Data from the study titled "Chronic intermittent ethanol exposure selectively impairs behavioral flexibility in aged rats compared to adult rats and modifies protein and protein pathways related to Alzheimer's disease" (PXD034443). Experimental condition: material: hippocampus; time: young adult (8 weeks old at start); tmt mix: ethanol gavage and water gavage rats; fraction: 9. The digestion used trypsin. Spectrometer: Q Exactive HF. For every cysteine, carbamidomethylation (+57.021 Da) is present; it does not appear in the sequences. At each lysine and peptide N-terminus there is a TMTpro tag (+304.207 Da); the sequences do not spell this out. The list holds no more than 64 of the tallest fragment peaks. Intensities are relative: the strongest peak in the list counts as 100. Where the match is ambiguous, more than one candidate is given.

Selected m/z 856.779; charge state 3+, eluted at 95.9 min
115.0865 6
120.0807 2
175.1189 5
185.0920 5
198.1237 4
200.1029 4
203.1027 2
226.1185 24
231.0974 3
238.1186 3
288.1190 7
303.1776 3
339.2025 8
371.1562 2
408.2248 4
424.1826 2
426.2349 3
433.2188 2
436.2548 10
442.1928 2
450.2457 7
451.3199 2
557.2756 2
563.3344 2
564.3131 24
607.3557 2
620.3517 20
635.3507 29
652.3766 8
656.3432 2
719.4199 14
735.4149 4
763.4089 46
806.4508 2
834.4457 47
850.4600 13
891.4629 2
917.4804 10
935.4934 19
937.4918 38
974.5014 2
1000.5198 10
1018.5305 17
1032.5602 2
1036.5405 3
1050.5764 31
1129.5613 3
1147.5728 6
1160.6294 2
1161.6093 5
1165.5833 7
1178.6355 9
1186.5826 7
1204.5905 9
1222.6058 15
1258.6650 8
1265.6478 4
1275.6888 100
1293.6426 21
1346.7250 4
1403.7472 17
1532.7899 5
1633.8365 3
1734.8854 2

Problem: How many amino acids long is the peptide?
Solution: 21 residues.

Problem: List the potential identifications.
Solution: MQAQATTEGAPQLSMVGLFQR
Conf.: 0.99

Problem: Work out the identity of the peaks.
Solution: Imm-F at 120.0807, y(1) at 175.1189, internal TT-H2O at 185.0920, internal PQ-CO at 198.1237, internal QA at 200.1029, internal TT at 203.1027, internal PQ at 226.1185, internal TE at 231.0974, internal TEG at 288.1190, y(2) at 303.1776, internal PQL at 339.2025, internal PQLS at 426.2349, y(3)-NH3 at 433.2188, b(1) at 436.2548, y(3) at 450.2457, internal PQLSM at 557.2756, y(4) at 563.3344, b(2) at 564.3131, a(3) at 607.3557, y(5) at 620.3517, b(3) at 635.3507, internal PQLSMV at 656.3432, y(6) at 719.4199, a(4) at 735.4149, b(4) at 763.4089, a(5) at 806.4508, b(5) at 834.4457, y(7) at 850.4600, b(6)-H2O at 917.4804, b(6) at 935.4934, y(8) at 937.4918, b(7)-H2O at 1018.5305, y(9)-H2O at 1032.5602, b(7) at 1036.5405, y(9) at 1050.5764, b(8)-H2O at 1147.5728, y(10)-H2O at 1160.6294, y(10)-NH3 at 1161.6093, b(8) at 1165.5833, y(10) at 1178.6355, b(9)-H2O at 1204.5905, b(9) at 1222.6058, y(11)-NH3 at 1258.6650, a(10) at 1265.6478, y(11) at 1275.6888, b(10) at 1293.6426, y(12) at 1346.7250, y(13) at 1403.7472, y(14) at 1532.7899, y(15) at 1633.8365, y(16) at 1734.8854